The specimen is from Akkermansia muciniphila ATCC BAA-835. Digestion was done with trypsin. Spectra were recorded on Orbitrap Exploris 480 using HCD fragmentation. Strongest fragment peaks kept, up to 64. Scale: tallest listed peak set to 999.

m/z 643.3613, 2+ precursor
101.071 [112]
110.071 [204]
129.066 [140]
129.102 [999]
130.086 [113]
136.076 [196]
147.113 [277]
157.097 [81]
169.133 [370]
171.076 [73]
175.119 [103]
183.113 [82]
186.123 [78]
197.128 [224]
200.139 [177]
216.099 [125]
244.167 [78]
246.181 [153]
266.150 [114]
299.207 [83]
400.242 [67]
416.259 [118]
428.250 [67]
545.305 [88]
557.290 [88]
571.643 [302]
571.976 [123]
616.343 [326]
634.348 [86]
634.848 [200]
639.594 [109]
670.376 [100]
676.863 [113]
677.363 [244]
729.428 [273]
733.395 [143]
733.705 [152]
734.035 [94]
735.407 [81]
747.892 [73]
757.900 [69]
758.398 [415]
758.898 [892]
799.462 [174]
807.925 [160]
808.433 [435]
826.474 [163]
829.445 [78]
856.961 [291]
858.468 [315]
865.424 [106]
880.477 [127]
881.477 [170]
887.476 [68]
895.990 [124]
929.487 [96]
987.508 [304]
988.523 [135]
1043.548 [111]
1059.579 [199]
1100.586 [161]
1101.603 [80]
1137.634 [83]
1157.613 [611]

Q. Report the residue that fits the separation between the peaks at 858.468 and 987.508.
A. Taking the difference yields 129.040, in agreement with glutamate (E), residue mass 129.043.

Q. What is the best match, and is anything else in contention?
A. KGLEEIAELQR - very strong

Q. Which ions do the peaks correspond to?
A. y1 at 175.119, y3 at 416.259, y4 at 545.305, y5 at 616.343, y6 at 729.428, y7 at 858.468, y8 at 987.508, y9 at 1100.586, y10 at 1157.613, b2 at 186.123, b3 at 299.207, b4 at 428.250, b5 at 557.290, b6 at 670.376, parent-H2O++ at 634.348, parent-NH3++ at 634.848, imm. Q at 101.071

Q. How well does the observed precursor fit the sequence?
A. The mass error is +3.3 ppm, as the calculated m/z is 643.3592.

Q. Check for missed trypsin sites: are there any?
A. Uncut after K1; total 1.

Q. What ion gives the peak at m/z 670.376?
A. The peak at m/z 670.376 is the ion b6, which here means the first 6 residues (KGLEEI), charge 1+.

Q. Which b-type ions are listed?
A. b2, b3, b4, b5 and b6.